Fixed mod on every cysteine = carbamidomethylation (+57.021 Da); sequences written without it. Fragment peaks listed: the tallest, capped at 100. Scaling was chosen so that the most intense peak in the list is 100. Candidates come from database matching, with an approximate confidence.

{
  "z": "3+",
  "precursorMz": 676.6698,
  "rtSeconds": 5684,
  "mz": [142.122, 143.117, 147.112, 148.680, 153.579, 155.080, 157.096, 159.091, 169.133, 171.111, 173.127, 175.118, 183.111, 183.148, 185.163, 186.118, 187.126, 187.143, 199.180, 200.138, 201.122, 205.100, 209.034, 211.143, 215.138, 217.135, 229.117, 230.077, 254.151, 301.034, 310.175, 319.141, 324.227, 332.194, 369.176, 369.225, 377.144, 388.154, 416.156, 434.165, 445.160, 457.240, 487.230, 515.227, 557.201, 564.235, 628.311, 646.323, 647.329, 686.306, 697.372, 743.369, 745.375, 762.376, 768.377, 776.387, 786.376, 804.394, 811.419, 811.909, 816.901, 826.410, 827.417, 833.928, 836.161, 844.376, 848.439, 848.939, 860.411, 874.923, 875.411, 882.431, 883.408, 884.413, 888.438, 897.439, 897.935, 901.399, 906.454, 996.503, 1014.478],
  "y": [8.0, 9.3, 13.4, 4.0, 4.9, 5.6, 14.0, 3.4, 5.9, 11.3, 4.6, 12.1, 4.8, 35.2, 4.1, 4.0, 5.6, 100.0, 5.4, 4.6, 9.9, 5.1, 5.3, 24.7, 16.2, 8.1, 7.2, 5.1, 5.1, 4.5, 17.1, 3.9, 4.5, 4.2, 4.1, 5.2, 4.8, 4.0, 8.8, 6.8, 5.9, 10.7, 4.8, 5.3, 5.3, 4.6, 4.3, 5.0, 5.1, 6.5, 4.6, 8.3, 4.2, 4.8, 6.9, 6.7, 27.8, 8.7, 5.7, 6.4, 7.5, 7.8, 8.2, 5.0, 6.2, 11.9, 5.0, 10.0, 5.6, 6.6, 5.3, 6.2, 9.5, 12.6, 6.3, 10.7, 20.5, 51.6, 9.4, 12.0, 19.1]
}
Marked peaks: y1 +K (147.112) | y2 +Y (310.175) | y3 +F (457.240) | y5 +ND (686.306) | y7 +GT (844.376) | y8 +G (901.399) | y9 +L (1014.478) | b2 +VG (157.096) | b7 (646.323) | b9 +GT (804.394) | b6-H2O (515.227) | b7-H2O (628.311) | b9-H2O (786.376) | b10-H2O (883.408) | b11-H2O (996.503) | a9 (776.387) | int PLL (324.227) | int NDF (377.144)
Putative IDs:
1. VGGGFDLGTPLLGGTNDFYK | 99%
Chemical formula: C93H138N22O29
Calculated mass: 2027.0000 Da
Bonds covered: 10 of 19
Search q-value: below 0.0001
Protein match: Outer membrane protein assembly factor BamA (NITMOv2_3540, A0A0K2GH52)
Residues: 606-625
Organism: Nitrospira moscoviensis
Order not shown by the fragments: V1-G2, G3-L7, G8-T9, P10-L11, G14-T15, N16-D17

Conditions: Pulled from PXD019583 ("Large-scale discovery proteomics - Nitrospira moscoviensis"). Source species: Nitrospira moscoviensis. Recorded for this sample: run type: fraction series; strain: M-1; genome: NZ_CP011801.1; material: cells; medium: NOB mineral salts medium with nitrite; setting: membrane bioreactor, steady state; extract: soluble protein fraction, high pH reversed-phase fractionated; fraction: high pH fraction 6. The digest was prepared with trypsin. The data come from Q Exactive.